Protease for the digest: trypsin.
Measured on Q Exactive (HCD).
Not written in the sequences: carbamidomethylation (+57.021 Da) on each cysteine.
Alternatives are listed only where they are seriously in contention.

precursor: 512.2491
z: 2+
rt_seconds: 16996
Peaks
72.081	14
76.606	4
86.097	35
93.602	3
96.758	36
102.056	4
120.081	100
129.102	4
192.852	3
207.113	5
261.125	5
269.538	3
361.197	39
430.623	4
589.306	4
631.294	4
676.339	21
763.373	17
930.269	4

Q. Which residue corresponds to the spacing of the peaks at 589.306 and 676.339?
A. The spacing of 87.033 matches serine (S), whose residue mass is 87.032.

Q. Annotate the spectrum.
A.
361.20	y2
589.31	y4
676.34	y5
763.37	y6
261.13	b2
86.10	Imm-L/I
120.08	Imm-F

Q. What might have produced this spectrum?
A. (+42.01)-AFSSIDWR (prob. 99%)

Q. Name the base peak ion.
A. It is Imm-F at m/z 120.081: the immonium ion of phenylalanine.

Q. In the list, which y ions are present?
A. y2, y4, y5 and y6.